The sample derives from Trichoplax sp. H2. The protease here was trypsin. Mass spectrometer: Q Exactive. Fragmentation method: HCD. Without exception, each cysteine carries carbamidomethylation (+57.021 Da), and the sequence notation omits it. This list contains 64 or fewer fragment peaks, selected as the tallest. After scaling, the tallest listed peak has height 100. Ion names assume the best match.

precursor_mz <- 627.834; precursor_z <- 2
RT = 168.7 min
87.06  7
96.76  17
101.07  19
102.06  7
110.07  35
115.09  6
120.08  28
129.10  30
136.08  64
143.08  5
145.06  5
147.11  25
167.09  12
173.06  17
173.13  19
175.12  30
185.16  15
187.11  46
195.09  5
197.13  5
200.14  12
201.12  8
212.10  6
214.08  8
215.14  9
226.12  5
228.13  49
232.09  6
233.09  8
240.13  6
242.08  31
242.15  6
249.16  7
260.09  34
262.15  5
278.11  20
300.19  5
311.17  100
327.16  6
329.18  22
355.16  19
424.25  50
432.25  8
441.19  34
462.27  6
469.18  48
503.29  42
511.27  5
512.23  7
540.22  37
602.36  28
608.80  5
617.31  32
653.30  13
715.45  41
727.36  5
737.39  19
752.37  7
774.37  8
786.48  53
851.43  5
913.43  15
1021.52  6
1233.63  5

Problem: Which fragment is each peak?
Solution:
y1	175.12
y2	262.15
y4	432.25
y5	503.29
y6	602.36
y7	715.45
y8	786.48
y9++	462.27
b4	469.18
b5	540.22
b6	653.30
b7	752.37
a4	441.19
a5	512.23
int(VAG)	228.13
int(AGI)	242.15
int(AGIS)	329.18
imm(Q)	101.07
imm(H)	110.07
imm(Y)	136.08

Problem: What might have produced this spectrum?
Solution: [Gln->pyro-Glu]-QYGHALVAGISR - confident

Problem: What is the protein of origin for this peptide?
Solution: 60S ribosomal protein L27 (TRIADDRAFT_63098, B3RQZ4, Trichoplax adhaerens), residues 37 to 48.

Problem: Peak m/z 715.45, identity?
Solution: m/z 715.45 is y7: the last 7 residues (LVAGISR), charge 1+.

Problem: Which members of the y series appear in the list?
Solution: y1, y2, y4, y5, y6, y7, y8 and y9.

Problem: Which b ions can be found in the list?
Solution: b4, b5, b6 and b7.